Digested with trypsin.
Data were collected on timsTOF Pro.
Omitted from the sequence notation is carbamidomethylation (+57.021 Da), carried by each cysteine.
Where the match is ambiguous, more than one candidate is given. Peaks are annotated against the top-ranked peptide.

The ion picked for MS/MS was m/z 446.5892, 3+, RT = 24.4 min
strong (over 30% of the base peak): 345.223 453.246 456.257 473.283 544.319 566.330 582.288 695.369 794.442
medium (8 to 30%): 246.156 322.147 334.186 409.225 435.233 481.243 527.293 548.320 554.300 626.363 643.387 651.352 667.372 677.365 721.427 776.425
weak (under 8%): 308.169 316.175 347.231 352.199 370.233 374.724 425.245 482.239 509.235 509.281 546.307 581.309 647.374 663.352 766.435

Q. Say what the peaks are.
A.
y2 +AR 246.156
y3 +V 345.223
y4 +Q 473.283
y5 +A 544.319
y6 +V 643.387
b3 +LTH 352.199
b4 +T 453.246
b5 +L 566.330
b6 +E 695.369
b7 +V 794.442
y4-NH3 456.257
y5-NH3 527.293
y6-NH3 626.363
b3-H2O 334.186
b4-H2O 435.233
b5-H2O 548.320
b6-H2O 677.365
b7-H2O 776.425
a6 667.372
int(HTLE) 481.243

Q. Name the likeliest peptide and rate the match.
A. LTHTLEVAQVAR (near certain)

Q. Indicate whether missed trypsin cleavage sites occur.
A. Zero.

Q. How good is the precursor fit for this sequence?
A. -0.4 ppm, based on a calculated m/z of 446.5894.